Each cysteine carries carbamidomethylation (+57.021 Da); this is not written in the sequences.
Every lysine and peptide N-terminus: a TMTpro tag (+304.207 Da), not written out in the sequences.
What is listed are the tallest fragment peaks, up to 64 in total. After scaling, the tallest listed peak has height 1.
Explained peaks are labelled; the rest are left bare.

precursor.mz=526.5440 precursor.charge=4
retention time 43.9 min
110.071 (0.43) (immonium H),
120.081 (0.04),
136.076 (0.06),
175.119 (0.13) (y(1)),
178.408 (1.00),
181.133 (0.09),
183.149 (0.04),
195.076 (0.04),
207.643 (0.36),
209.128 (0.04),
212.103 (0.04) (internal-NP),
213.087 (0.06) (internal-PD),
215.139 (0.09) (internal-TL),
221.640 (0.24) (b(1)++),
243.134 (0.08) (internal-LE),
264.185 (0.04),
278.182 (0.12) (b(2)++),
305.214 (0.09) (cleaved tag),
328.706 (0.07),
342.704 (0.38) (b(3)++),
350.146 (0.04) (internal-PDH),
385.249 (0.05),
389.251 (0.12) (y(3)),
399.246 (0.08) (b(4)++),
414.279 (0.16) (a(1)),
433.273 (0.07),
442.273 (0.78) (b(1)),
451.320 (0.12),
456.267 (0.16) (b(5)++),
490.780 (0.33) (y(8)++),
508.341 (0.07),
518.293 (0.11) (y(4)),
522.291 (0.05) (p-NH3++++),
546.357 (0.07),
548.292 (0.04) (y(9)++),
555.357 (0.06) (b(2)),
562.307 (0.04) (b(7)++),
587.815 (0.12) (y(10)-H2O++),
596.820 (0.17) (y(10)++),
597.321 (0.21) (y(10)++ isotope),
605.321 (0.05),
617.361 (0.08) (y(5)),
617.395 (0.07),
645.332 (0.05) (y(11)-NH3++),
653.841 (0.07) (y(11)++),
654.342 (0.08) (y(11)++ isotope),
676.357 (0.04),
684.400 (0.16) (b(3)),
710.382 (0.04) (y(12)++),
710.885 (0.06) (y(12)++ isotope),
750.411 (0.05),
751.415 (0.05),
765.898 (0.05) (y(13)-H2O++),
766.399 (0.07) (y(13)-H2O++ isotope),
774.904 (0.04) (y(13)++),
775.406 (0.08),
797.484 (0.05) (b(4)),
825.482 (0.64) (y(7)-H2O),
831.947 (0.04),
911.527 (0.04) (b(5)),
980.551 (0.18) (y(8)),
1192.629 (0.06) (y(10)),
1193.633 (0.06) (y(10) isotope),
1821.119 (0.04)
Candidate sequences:
#1 HLEINPDHP(ox)IVETLR 60%
#2 HLEINPDH(ox)PIVETLR 15%

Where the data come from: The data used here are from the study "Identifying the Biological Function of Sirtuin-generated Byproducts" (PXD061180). Organism: Homo sapiens. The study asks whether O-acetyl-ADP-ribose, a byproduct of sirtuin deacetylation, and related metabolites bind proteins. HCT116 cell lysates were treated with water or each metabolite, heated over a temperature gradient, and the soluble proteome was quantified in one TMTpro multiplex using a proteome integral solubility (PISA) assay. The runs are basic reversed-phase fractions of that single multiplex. Recorded for this sample: strain: HCT116; material: cell lysate; extract: soluble fraction after 48-58 °C heat gradient; multiplexed treatments: water control, O-acetyl-ADP-ribose, ADP-ribose, nicotinamide, NAD, AMP (1 mM each). The protease here was trypsin. Acquisition details: instrument Orbitrap Fusion Lumos, fragmentation HCD.